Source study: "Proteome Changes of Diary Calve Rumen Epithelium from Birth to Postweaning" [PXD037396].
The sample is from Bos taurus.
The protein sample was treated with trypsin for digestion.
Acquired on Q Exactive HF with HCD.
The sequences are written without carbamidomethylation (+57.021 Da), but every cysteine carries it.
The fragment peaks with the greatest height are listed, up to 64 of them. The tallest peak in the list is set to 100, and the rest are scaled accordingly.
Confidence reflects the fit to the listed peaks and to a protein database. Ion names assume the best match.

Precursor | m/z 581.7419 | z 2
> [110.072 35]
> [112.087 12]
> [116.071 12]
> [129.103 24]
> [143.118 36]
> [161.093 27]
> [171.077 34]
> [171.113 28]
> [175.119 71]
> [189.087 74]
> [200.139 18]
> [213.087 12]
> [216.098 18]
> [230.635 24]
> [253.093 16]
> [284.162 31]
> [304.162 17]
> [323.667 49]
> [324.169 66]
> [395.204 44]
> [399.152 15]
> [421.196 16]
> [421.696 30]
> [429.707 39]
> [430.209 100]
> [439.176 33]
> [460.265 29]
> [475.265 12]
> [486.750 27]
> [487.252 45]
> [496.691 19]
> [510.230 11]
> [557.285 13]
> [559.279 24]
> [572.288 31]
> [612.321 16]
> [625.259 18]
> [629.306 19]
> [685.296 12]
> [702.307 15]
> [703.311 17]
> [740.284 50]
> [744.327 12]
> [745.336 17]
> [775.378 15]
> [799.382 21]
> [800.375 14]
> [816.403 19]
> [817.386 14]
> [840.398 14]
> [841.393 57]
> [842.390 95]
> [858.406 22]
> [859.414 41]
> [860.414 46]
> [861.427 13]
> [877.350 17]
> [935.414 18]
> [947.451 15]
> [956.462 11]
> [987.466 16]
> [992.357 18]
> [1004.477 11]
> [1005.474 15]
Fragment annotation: [(110.072, "immonium H"), (112.087, "immonium R-NH3"), (143.118, "a2"), (171.113, "b2"), (175.119, "y1"), (395.204, "y3"), (439.176, "y7++"), (496.691, "y8++"), (510.230, "y4"), (625.259, "y5"), (740.284, "y6"), (877.350, "y7")]
Top hit: GLDHDDDYGR
Assignment confidence: 0.99
Other contenders: none close
PTMs: none; Calculated monoisotopic mass: 1161.4687 Da; Precursor error: +0.5 ppm; Intensity explained: 21%; Observed mass: 1161.469 Da; Stretches of unproven order: G1-L2, Y8-G9